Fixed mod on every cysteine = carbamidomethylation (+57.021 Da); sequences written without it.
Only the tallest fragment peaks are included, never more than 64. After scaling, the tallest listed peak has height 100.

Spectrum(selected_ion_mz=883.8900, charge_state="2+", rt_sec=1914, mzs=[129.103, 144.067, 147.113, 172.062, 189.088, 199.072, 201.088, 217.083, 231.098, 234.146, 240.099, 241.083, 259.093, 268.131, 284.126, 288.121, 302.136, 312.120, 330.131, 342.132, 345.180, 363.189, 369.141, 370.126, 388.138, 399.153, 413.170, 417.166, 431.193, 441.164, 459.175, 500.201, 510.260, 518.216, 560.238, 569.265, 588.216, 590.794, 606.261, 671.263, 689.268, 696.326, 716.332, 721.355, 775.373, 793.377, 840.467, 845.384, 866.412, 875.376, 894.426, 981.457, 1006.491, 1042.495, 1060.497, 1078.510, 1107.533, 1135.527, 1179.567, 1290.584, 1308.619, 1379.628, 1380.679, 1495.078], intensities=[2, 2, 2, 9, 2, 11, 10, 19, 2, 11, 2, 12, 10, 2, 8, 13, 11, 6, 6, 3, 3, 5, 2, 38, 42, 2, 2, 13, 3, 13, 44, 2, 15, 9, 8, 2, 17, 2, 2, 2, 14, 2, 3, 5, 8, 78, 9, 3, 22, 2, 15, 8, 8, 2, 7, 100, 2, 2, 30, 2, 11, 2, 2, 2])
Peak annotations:
y1: 147.113
y2: 234.146
y3: 363.189
y4: 510.260
y6: 696.326
y7: 793.377
y8: 894.426
y9: 981.457
y10: 1078.510
y11: 1179.567
y12: 1308.619
y13: 1379.628
b1: 172.062
b2: 259.093
b3: 388.138
b4: 459.175
b5: 588.216
b6: 689.268
y1-H2O: 129.103
y3-H2O: 345.180
y7-H2O: 775.373
y10-H2O: 1060.497
y12-H2O: 1290.584
b2-H2O: 241.083
b3-H2O: 370.126
b4-H2O: 441.164
b6-H2O: 671.263
a1: 144.067
a2: 231.098
prec-NH3++: 875.376
ST internal: 189.088
SE-H2O internal: 199.072
EA internal: 201.088
SE internal: 217.083
PGE internal: 284.126
SEA internal: 288.121
AET internal: 302.136
EAE-H2O internal: 312.120
EAE internal: 330.131
SEAE internal: 417.166
PGEF internal: 431.193
PGEFE internal: 560.238
Best candidate: (+42.01)-ESEAETPSTPGEFESK, 99%
Molecular formula: C74H111N17O33
Precursor mass error: +7.0 ppm
Explained intensity: 87%
From protein: Sulfotransferase 4A1 (SULT4A1, Q9BR01)
Species: Homo sapiens
Precursor neutral mass: 1765.765 Da
Residues the ladder does not order: G11-E12

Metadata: The biological source of the sample is Homo sapiens. Fragmentation was carried out by HCD.